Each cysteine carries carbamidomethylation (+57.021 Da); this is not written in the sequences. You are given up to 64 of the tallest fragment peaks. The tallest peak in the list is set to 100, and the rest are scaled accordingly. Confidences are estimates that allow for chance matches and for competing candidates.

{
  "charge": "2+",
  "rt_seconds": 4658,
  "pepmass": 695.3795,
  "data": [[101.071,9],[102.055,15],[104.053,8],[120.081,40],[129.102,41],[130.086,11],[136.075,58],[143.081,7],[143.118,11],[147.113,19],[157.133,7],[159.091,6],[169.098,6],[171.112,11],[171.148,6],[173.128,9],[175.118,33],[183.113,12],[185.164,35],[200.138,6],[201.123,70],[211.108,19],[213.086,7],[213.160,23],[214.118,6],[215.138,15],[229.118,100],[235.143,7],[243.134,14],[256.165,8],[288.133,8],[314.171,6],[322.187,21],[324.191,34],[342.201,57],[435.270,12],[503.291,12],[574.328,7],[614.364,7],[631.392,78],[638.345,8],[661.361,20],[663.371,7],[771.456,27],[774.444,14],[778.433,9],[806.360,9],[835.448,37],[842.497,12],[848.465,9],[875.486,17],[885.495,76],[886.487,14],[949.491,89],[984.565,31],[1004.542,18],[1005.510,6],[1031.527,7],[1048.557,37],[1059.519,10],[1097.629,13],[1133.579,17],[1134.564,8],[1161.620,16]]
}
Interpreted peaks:
| m/z | ion |
|---|---|
| 175.118 | y(1) |
| 322.187 | y(2) |
| 435.270 | y(3) |
| 631.392 | y(5) |
| 778.433 | y(6) |
| 835.448 | y(7) |
| 949.491 | y(8) |
| 1048.557 | y(9) |
| 229.118 | b(2) |
| 342.201 | b(3) |
| 614.364 | y(5)-17 |
| 885.495 | y(8)-64 |
| 984.565 | y(9)-64 |
| 1031.527 | y(9)-17 |
| 211.108 | b(2)-18 |
| 324.191 | b(3)-18 |
| 102.055 | a(1) |
| 201.123 | a(2) |
| 185.164 | int. VL-28 |
| 213.160 | int. VL |
| 214.118 | int. VN |
| 104.053 | M immonium |
| 120.081 | F immonium |
Leading candidate: EVLVNGM(ox)PVIFR
P(correct): 0.99
Chemical formula: C63H104N16O17S | Monoisotopic mass: 1388.7486 Da | Share of listed intensity explained: 61% | Residues whose order the peaks leave open: E1-V2, P8-V9

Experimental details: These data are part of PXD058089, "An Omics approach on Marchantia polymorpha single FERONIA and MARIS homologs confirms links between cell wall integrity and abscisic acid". The sample was obtained from Marchantia polymorpha. The sample: run type: fraction series; material: thallus with rhizoids; pooled conditions: Tak-1, Tak-2, Mpfer-1, Mpmri-1; extract: strong cation exchange fractionation; fraction: SCX fraction 7. enzyme=trypsin. Tandem mass spectra were obtained on Q Exactive Plus by means of HCD fragmentation.